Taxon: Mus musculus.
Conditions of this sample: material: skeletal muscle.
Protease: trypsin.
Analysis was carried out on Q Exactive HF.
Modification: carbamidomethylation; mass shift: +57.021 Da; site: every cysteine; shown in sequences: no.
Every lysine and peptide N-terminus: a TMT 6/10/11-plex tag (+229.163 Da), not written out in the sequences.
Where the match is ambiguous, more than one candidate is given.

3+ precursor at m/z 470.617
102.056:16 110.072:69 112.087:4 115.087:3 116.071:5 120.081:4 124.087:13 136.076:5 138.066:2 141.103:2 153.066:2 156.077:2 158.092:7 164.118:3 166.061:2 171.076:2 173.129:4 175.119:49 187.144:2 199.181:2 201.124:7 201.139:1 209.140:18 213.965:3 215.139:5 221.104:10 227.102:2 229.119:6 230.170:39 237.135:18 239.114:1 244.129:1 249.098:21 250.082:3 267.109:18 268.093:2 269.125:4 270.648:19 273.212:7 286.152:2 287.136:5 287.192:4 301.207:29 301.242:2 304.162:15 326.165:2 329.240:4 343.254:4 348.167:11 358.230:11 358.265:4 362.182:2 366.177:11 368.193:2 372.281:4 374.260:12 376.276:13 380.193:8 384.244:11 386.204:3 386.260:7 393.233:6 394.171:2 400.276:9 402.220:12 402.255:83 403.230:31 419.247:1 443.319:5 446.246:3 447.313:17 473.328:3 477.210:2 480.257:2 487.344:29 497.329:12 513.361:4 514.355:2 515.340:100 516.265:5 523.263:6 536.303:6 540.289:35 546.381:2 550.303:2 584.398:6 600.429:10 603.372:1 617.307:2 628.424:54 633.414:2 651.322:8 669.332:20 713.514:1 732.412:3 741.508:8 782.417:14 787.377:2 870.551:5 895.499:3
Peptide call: ATLLLEHVER, almost certain
Chemical formula: C60[13C]4H109N16[15N]O18 | Cleavages seen: 9 of 9 | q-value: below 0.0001 | Measured neutral mass: 1408.829 Da
Annotated peaks:
y1 +R 175.119
y2 +E 304.162
y3 +V 403.230
y4 +H 540.289
y4^2 270.648
y5 +E 669.332
y6 +L 782.417
y7 +L 895.499
b1 +A 301.207
b2 +T 402.255
b3 +L 515.340
b4 +L 628.424
b5 +L 741.508
b6 +E 870.551
y1-NH3 158.092
y2-H2O 286.152
y2-NH3 287.136
y3-NH3 386.204
y4-NH3 523.263
y5-H2O 651.322
y5-H2O^2 326.165
b2-H2O 384.244
b3-H2O 497.329
a1 273.212
a2 374.260
a3 487.344
a4 600.429
a5 713.514
int(TL-CO) 187.144
int(VE-CO) 201.124
int(HV-CO) 209.140
int(TL) 215.139
int(VE) 229.119
int(HV) 237.135
int(EH-CO) 239.114
int(EH-H2O) 249.098
int(EH) 267.109
int(EHV-H2O) 348.167
int(LEH-H2O) 362.182
int(EHV) 366.177
int(LEH) 380.193
imm(E) 102.056
imm(H) 110.072
imm(R-NH3) 112.087
tag ion 230.170